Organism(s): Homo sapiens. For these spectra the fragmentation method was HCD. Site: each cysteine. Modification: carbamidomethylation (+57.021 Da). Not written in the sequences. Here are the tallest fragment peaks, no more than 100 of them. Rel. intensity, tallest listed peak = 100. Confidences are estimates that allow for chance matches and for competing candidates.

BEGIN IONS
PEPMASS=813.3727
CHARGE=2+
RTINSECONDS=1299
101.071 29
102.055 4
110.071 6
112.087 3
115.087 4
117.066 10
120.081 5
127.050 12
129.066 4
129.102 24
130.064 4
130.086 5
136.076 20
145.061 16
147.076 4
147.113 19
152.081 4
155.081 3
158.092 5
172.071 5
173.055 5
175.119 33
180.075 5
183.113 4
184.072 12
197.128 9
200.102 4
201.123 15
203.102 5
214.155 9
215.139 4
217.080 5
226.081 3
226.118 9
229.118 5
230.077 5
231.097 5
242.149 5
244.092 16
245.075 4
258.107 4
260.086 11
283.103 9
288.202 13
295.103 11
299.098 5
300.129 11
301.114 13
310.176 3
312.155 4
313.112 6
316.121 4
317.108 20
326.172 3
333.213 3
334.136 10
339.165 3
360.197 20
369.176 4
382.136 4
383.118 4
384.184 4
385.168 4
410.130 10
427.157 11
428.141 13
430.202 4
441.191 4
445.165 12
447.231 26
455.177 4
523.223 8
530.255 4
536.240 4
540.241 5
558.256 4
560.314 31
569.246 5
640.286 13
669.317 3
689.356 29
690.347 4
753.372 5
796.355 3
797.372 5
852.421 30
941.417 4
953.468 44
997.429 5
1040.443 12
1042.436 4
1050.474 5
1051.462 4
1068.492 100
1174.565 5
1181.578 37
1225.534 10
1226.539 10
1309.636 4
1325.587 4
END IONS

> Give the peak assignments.
101.071 → Q immonium
102.055 → E immonium
112.087 → R-NH3 immonium
117.066 → a2
127.050 → b2-H2O
129.066 → internal GA
136.076 → Y immonium
145.061 → b2
158.092 → y1-NH3
173.055 → internal GD
175.119 → y1
183.113 → internal LS-H2O
184.072 → b3-H2O
201.123 → internal LS
214.155 → internal QI-CO
217.080 → internal DT
229.118 → internal ID
242.149 → internal QI
244.092 → internal DQ
260.086 → internal SGD
299.098 → b4-H2O
301.114 → internal GDQ
317.108 → b4
360.197 → y4
427.157 → b5-H2O
428.141 → b5-NH3
430.202 → y5-NH3
445.165 → b5
447.231 → y5
530.255 → a6
540.241 → b6-H2O
558.256 → b6
560.314 → y6
689.356 → y7
852.421 → y8
953.468 → y9
1050.474 → y10-H2O
1051.462 → y10-NH3
1068.492 → y10
1181.578 → y11
1309.636 → y12

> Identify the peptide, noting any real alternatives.
GSGDQIDTYELSGGAR, 0.99

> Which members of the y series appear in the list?
y1, y4, y5, y6, y7, y8, y9, y10, y11 and y12.

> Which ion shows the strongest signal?
m/z 1068.492 is labelled y10, which refers to the last 10 residues (DTYELSGGAR), charge 1+.

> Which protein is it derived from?
Dynamin-1 (DNM1, Q05193), residues 346 to 361.